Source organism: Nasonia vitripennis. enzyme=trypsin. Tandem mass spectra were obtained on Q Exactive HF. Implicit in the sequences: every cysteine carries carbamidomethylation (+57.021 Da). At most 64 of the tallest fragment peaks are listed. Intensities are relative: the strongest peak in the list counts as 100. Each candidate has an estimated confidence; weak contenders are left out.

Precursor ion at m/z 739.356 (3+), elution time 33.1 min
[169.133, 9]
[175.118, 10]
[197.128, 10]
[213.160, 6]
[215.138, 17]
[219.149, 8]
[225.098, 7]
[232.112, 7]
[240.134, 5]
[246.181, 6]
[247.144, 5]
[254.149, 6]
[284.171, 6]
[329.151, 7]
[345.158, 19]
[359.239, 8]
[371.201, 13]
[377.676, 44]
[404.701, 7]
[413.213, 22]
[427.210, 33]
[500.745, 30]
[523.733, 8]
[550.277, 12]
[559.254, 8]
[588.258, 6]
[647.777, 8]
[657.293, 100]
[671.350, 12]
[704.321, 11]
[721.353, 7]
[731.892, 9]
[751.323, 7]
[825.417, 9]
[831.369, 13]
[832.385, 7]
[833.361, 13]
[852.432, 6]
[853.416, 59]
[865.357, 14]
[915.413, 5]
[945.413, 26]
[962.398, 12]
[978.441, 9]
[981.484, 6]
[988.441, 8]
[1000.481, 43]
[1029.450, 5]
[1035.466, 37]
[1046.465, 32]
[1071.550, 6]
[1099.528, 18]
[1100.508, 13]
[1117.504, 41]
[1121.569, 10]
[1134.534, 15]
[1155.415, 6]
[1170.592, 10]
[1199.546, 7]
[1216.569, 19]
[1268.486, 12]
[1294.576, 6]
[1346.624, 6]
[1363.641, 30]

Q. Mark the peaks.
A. 284.171 (y2+); 371.201 (y3+); 671.350 (y6+); 831.369 (y7+); 945.413 (y8+); 1046.465 (y9+); 523.733 (y9++); 1117.504 (y10+); 559.254 (y10++); 1216.569 (y11+); 1363.641 (y12+); 657.293 (b6+); 329.151 (b6++); 377.676 (b7++); 853.416 (b8+); 427.210 (b8++); 1000.481 (b9+); 500.745 (b9++); 550.277 (b10++); 1170.592 (b11+); 1035.466 (b19++); 1029.450 (y9-NH3+); 1199.546 (y11-NH3+); 1346.624 (y12-NH3+); 825.417 (a8+); 169.133 (internal PV-CO); 197.128 (internal PV); 219.149 (internal VF-CO); 225.098 (internal SH); 247.144 (internal VF)

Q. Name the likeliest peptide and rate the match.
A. DRPSSNPVFVATNCSNVSHK
Confidence: 0.99
Likely interfering peptide: LACVGLNYSGHCK (2+), giving 345.158 (b3+); 588.258 (y5+); 865.357 (y7+); 978.441 (y8+); 1134.534 (y10+)